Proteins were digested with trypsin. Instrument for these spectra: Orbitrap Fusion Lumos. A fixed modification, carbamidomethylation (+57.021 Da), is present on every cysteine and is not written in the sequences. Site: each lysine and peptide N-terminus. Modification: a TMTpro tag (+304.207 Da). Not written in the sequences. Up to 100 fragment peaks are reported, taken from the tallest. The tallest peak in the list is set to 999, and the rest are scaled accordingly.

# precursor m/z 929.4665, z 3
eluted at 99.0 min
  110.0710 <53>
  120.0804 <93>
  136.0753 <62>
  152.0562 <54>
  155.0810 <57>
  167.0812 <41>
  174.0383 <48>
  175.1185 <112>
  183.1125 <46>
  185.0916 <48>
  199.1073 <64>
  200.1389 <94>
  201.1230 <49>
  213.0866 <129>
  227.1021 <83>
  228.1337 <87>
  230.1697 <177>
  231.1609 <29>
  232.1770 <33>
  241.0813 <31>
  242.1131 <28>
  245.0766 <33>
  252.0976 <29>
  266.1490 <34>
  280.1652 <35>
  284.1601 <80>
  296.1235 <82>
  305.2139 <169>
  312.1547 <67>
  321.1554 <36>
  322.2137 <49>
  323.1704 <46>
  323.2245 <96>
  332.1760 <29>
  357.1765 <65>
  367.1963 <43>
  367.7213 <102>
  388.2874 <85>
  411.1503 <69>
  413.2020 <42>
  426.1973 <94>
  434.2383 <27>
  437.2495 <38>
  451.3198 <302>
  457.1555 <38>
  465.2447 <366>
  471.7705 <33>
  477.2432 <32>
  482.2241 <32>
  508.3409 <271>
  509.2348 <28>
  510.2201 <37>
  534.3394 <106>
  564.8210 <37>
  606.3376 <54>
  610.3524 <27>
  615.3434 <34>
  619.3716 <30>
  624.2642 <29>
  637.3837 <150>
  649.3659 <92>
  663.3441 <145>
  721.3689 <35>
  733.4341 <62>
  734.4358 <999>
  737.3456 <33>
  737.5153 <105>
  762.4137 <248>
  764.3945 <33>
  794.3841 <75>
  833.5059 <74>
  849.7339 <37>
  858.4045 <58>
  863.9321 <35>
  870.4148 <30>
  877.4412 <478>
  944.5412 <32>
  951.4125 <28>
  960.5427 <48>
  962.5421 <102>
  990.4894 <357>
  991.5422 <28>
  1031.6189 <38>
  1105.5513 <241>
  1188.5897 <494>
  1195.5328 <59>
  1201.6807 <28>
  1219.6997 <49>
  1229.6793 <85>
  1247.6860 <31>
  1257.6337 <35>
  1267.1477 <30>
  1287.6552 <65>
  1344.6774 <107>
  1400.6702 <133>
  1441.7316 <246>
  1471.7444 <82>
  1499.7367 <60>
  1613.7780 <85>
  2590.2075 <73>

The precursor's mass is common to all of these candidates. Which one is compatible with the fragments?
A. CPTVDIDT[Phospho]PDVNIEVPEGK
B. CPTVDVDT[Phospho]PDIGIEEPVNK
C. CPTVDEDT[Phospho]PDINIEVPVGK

Final answer: A, CPTVDIDT[Phospho]PDVNIEVPEGK.

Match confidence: 99%
Peak assignments:
- 734.4358: y4
- 1188.5897: b8-H3PO4
- 877.4412: b5
- 465.2447: b1
- 451.3198: y1
- 508.3409: y2
- 762.4137: b4
- 1105.5513: b7
- 305.2139: tag ion
- 637.3837: y3
- 663.3441: b3
- 1400.6702: b10-H3PO4
- 213.0866: int(PD)
- 367.7213: y4²⁺
- 962.5421: y6
- 426.1973: int(PDVN)
- 200.1389: int(NI-CO)
- 228.1337: int(NI)
- 1613.7780: b12-H3PO4
- 227.1021: int(PE)
- 833.5059: y5
- 312.1547: int(PDV)
- 357.1765: int(NIE)
- 199.1073: int(PT)
- 1499.7367: b11-H3PO4
- 201.1230: int(TV)
- 185.0916: int(PD-CO)
- 183.1125: int(TV-H2O)
- 413.2020: int(PTVD)
- 437.2495: a1
- 944.5412: y6-H2O
- 619.3716: y3-H2O